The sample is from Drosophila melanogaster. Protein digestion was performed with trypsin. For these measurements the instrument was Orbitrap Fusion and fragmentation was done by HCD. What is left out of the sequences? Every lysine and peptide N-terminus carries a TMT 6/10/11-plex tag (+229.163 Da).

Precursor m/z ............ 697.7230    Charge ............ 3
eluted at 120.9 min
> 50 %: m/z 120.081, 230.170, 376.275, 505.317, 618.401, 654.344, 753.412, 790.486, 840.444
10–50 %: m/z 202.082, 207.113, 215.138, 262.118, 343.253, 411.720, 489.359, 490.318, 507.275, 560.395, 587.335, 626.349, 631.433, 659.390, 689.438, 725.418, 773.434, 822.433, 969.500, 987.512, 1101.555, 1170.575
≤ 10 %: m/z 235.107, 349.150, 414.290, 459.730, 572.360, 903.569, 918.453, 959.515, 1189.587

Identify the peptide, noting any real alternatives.
GYGFVSFNSLTALEK
Probability: 99%

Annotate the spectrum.
y1 = 376.28, y2 = 505.32, y3 = 618.40, y4 = 689.44, y5 = 790.49, y6 = 903.57, b3 = 507.28, b4 = 654.34, b5 = 753.41, b6 = 840.44, b7 = 987.51, b8 = 1101.56, b6-H2O = 822.43, b7-H2O = 969.50, b9-H2O = 1170.58, a4 = 626.35, a5 = 725.42, a7 = 959.52, int(NS) = 202.08, int(SF-CO) = 207.11, int(LT) = 215.14, int(SF) = 235.11, int(FN) = 262.12, int(SFN) = 349.15, imm F = 120.08, cleaved tag = 230.17

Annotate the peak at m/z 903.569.
m/z 903.569 is labelled y6, which refers to the last 6 residues (LTALEK), charge 1+.

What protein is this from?
GM17572p (CG33714-RA, C4IXV9), residues 87 to 101; number of other genes with the same peptide: 1.